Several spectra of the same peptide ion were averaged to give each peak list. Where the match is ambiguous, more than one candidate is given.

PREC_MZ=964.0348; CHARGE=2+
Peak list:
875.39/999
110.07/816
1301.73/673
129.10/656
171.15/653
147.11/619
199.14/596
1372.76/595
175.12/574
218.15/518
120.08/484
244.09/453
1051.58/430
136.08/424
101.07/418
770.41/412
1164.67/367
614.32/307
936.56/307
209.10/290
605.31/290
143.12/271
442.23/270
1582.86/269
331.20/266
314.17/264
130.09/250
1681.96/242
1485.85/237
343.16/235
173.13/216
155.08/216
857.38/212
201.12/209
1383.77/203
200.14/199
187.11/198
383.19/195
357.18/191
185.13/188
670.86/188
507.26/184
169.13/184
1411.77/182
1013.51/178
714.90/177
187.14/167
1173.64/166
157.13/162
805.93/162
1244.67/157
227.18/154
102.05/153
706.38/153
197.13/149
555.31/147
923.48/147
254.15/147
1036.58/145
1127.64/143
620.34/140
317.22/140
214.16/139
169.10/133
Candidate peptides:
- VVDQLAHIDLTLAQAVAK plus a sodium ion in place of a proton (+21.982 Da), site not determined: 99%
Taxon: Escherichia coli
Peaks accounted for:
| m/z | ion |
|---|---|
| 101.07 | imm Q |
| 110.07 | imm H |
| 129.10 | y1-H2O |
| 130.09 | y1-NH3 |
| 147.11 | y1 |
| 157.13 | int(LA-CO) |
| 171.15 | a2 |
| 185.13 | int(LA) |
| 199.14 | b2 |
| 200.14 | y2-H2O |
| 201.12 | y2-NH3 |
| 209.10 | int(AH) |
| 218.15 | y2 |
| 244.09 | int(DQ) |
| 314.17 | b3 |
| 317.22 | y3 |
| 343.16 | int(VDQ) |
| 357.18 | int(DQL) |
| 442.23 | b4 |
| 507.26 | b9^2+ |
| 555.31 | b5 |
| 605.31 | b11-H2O^2+ |
| 614.32 | b11^2+ |
| 670.86 | b12^2+ |
| 706.38 | b13^2+ |
| 770.41 | b14^2+ |
| 805.93 | b15^2+ |
| 1013.51 | b9 |
| 1051.58 | y10 |
| 1164.67 | y11 |
| 1301.73 | y12 |
| 1372.76 | y13 |
| 1383.77 | a13 |
| 1411.77 | b13 |
| 1485.85 | y14 |

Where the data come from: organism=Escherichia coli. The spectra were recorded with HCD fragmentation.